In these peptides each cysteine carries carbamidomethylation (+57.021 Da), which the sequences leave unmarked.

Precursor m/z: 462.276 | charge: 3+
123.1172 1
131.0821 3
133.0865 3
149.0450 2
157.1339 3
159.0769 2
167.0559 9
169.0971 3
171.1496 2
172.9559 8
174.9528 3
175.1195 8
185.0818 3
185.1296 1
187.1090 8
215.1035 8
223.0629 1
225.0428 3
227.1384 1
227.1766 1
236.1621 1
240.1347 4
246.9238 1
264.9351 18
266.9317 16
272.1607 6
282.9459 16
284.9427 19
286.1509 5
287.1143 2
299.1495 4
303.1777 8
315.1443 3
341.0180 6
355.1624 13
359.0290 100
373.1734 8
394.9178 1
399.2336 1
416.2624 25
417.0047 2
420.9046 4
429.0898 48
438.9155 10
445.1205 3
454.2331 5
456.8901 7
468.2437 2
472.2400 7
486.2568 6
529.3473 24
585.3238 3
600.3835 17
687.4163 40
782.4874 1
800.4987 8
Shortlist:
1. VDVSAILSALLQR	99%
PTMs: none; Calculated mass: 1383.8086 Da; From protein: Vacuolar protein sorting-associated protein 35 (Tb10.70.5460, Q38C17); Organism: Trypanosoma brucei; Precursor neutral mass: 1383.806 Da; Order not shown by the fragments: V1-D2, V3-A5
What each peak is: y6 = 687.4163, y3 = 416.2624, y4 = 529.3473, y5 = 600.3835, y7 = 800.4987, y1 = 175.1195, a2 = 187.1090, int. DVSA = 373.1734, b2 = 215.1035, y2 = 303.1777, b5 = 472.2400, int. SAI = 272.1607, y2-NH3 = 286.1509, b5-H2O = 454.2331, b6 = 585.3238, y3-NH3 = 399.2336, y7-H2O = 782.4874

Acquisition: Sample: Trypanosoma brucei. Sample details: material: cells; time: bloodstream form. The proteins underwent trypsin digestion. Measured on Q Exactive. Fragments with a clear isotope pattern were recalculated as singly charged ions.